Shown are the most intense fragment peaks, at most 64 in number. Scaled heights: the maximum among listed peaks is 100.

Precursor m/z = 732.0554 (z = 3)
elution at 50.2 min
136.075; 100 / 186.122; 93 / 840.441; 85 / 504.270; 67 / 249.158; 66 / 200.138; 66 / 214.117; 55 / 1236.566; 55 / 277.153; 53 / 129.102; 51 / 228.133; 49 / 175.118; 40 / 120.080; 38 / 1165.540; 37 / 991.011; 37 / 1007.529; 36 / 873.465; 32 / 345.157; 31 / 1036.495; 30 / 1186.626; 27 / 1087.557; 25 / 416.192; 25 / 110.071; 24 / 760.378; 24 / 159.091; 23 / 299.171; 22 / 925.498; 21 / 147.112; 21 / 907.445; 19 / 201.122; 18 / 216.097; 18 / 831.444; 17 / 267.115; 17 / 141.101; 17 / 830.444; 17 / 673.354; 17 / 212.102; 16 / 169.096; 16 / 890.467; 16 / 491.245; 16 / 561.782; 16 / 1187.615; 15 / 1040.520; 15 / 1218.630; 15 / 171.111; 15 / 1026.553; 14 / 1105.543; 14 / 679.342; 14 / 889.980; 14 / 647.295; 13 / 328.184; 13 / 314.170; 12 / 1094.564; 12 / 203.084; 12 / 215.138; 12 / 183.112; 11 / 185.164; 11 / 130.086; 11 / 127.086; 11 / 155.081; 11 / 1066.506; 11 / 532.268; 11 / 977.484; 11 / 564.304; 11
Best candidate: NVMAVPTVFLN(deam)GQSFLSGRR (probable, 90%)
PTMs: deamidation on N11 | Formula: C97H156N28O28S | Error: +3.6 ppm | Intensity explained: 36% | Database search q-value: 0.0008 | Observed mass: 2193.144 Da
Ions assigned: 120.080 = Imm-F; 175.118 = y1; 186.122 = a2; 214.117 = b2; 345.157 = b3; 416.192 = b4; 504.270 = y9^2; 561.782 = y10^2; 673.354 = int. PTVFLN(deam); 831.444 = y15-H2O^2; 840.441 = y15^2; 889.980 = y16^2; 925.498 = y17^2; 991.011 = y18^2; 1007.529 = y9; 1105.543 = y10-NH3; 1187.615 = b11; 1218.630 = y11-NH3

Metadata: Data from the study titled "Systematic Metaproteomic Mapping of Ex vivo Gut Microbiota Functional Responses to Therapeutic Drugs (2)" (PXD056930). Sample details: organism: human gut metagenome; material: feces (ex vivo cultured gut microbiota). Enzymatic digestion was performed using trypsin. The instrument in this experiment was Orbitrap Exploris 480; ions were fragmented by HCD.